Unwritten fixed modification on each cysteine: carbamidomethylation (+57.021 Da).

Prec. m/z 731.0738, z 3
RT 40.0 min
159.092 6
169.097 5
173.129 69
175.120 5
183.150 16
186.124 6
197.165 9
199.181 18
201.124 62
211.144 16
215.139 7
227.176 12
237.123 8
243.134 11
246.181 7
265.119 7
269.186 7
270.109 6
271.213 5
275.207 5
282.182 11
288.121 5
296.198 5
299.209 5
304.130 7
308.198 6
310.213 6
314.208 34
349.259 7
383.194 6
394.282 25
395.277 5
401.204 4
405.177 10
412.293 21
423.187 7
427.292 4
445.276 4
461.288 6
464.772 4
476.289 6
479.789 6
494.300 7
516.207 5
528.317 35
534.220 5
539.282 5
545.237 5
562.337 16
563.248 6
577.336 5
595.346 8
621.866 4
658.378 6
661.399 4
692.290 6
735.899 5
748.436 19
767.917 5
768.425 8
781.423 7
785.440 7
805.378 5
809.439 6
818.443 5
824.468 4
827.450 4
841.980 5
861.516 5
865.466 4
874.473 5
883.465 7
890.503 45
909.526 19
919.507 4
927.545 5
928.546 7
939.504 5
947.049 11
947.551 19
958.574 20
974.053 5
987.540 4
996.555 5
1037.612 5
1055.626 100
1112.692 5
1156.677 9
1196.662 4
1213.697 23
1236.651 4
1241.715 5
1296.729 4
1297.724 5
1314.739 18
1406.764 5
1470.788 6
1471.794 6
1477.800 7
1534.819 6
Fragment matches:
- 275.207: y2
- 461.288: y3
- 562.337: y4
- 661.399: y5
- 748.436: y6
- 861.516: y7
- 958.574: y8
- 479.789: y8^2
- 1055.626: y9
- 528.317: y9^2
- 1156.677: y10
- 1213.697: y11
- 1314.739: y12
- 1477.800: y13
- 818.443: y15^2
- 939.504: y17^2
- 201.124: b2
- 314.208: b3
- 427.292: b4
- 1037.612: y9-H2O
- 1196.662: y11-NH3
- 1296.729: y12-H2O
- 1297.724: y12-NH3
- 781.423: y14-NH3^2
- 809.439: y15-H2O^2
- 987.540: y18-NH3^2
- 296.198: b3-H2O
- 595.346: b6-H2O
- 173.129: a2
- 183.150: int. PI-CO
- 199.181: int. LI-CO
- 211.144: int. PI
- 215.139: int. LE-CO
- 227.176: int. LI
- 237.123: int. TY-CO
- 243.134: int. LE
- 265.119: int. TY
- 270.109: int. EGT-H2O
- 288.121: int. EGT
- 308.198: int. PPI
- 401.204: int. LEGT
- 423.187: int. GTYT
- 494.300: int. PPISV
- 159.092: imm. W
ID: SLILEGTYTGTPPISVTWKK
Estimated probability: 99%
Mods: none
Elemental formula: C102H163N23O30
Matched intensity: 60%
Backbone bonds with an ion: 16 of 19

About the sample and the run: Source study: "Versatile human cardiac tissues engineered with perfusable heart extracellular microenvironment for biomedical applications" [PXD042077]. Organism(s): Sus scrofa domesticus. Porcine hearts decellularized and processed to ECM hydrogel; bottom-up proteomics digestion; LC-MS/MS on Q Exactive HF. The sample: material: decellularized heart extracellular matrix hydrogel. Proteins were subjected to digestion with trypsin. Acquired on Q Exactive HF with HCD.